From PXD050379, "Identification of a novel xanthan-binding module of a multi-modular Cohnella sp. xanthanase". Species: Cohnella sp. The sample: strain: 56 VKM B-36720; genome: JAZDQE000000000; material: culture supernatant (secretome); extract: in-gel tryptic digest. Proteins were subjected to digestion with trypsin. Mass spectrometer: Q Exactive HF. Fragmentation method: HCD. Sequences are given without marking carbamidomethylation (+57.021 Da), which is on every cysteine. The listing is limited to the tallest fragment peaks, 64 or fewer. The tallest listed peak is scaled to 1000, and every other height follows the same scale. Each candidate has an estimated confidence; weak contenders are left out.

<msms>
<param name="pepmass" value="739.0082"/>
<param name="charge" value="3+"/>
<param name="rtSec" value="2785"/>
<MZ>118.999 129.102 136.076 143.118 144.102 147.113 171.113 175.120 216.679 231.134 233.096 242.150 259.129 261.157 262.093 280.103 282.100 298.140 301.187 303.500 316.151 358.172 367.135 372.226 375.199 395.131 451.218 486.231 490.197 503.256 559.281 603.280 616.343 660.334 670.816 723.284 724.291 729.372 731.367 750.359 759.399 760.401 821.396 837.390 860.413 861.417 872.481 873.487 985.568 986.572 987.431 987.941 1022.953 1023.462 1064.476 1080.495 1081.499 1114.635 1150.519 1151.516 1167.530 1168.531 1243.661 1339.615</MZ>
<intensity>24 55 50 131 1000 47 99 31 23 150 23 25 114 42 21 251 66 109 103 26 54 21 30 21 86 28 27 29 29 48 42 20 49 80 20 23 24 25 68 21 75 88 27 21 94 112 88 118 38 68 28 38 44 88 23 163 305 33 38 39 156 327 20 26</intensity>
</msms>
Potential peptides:
* GLAGDETDGHVDNIACFAAPGK	probable, 90%
Modified residues: only the fixed ones; Elemental formula: C93H143N27O34S; Calculated monoisotopic mass: 2214.0011 Da; Mass error: +0.7 ppm; Intensity explained: 14%; Bond coverage: 7 of 21; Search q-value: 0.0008; Protein match: Putative agmatine deiminase (aguA, A0ABT6TQ00); Position in protein: 199-220; Stretches of unproven order: G1-L2, G4-I14, C16-A18, P20-G21
Peak identities: y1 +K 147.113, y3 +PG 301.187, y4 +A 372.226, y7 +CFA 750.359, y8 +A 821.396, y19 2+ 987.431, y20 2+ +A 1022.953, b2 +GL 171.113, b3 +A 242.150, y1-H2O 129.102, a2 143.118, y19 2+ isotope 987.941, y20 2+ isotope 1023.462
Likely also present: MTEGAILVTPATDR [z=2] - y1 175.120, b2 233.096, b5 490.197, y5 559.281, b6 603.280, y6 660.334, y7 759.399, y8 872.481, y9 985.568